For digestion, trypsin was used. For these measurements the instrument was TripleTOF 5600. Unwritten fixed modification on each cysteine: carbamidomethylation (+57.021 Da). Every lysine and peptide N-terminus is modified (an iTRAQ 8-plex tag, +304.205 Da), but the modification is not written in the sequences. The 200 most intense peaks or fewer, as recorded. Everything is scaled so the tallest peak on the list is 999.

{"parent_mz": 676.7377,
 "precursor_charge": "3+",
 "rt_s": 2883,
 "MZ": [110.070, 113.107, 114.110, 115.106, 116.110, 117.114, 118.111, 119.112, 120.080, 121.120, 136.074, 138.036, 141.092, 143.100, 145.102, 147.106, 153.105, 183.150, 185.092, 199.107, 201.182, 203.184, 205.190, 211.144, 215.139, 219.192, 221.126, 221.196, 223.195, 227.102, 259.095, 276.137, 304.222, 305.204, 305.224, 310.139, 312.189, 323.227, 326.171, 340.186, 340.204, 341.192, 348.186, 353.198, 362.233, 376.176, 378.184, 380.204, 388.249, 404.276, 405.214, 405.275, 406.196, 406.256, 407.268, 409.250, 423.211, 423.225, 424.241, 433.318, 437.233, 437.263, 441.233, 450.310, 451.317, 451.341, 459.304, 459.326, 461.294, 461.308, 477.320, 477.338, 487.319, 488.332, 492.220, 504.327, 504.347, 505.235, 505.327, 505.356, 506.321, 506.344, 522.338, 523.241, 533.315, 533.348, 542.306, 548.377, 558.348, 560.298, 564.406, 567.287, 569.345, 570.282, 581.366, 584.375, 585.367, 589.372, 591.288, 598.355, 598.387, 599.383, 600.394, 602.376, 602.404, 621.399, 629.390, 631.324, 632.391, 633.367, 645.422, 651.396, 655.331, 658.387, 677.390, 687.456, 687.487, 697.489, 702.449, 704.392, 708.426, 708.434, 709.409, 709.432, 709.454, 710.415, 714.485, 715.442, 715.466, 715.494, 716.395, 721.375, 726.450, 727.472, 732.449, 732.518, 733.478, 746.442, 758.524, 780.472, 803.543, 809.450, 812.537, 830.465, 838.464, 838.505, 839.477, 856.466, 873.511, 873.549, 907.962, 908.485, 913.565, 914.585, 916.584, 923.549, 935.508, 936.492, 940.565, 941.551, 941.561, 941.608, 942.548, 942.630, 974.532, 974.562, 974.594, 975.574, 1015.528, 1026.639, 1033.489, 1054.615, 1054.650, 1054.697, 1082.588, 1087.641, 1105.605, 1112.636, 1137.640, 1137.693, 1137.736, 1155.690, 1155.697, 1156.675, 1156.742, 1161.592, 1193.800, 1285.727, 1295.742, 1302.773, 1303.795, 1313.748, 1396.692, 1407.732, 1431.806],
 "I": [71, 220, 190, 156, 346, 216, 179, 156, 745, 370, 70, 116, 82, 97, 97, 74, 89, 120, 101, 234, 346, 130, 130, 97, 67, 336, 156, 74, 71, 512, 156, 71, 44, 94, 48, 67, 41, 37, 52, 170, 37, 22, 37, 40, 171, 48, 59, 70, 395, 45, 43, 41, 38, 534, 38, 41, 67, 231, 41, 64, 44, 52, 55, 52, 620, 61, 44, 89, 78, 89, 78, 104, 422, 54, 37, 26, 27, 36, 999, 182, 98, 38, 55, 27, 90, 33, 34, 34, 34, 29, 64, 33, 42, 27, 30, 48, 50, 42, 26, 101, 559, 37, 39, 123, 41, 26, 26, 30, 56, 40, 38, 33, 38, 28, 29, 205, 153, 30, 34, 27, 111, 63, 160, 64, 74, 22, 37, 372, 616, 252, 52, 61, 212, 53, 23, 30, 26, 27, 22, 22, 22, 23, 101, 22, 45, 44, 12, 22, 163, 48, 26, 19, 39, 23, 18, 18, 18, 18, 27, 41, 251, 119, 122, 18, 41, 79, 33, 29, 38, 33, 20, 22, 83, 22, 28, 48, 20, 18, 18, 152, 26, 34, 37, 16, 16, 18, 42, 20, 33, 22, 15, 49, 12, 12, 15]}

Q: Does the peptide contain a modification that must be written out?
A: None to report.

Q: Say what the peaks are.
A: 451.317 = y1 +K, 598.387 = y2 +F, 726.450 = y3 +Q, 873.511 = y4 +F, 437.263 = y4^2, 974.562 = y5 +T, 1087.641 = y6 +L, 1313.748 = y8 +PE, 406.256 = b1 +T, 505.327 = b2 +V, 602.376 = b3 +P, 715.466 = b4 +L, 941.561 = b6 +PE, 1054.650 = b7 +L, 1155.690 = b8 +T, 1302.773 = b9 +F, 581.366 = y2-NH3, 708.434 = y3-H2O, 709.409 = y3-NH3, 1295.742 = y8-H2O, 487.319 = b2-H2O, 584.375 = b3-H2O, 923.549 = b6-H2O, 1137.693 = b8-H2O, 477.338 = a2, 913.565 = a6, 340.186 = internal LPE, 407.268 = internal VPLP, 441.233 = internal PELT, 113.107 = reporter, 114.110 = reporter, 115.106 = reporter, 116.110 = reporter, 117.114 = reporter, 118.111 = reporter, 119.112 = reporter, 121.120 = reporter, 341.192 = internal LPE isotope, 710.415 = y3-NH3 isotope

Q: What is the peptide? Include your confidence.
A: TVPLPELTFQFK
Estimated confidence: confident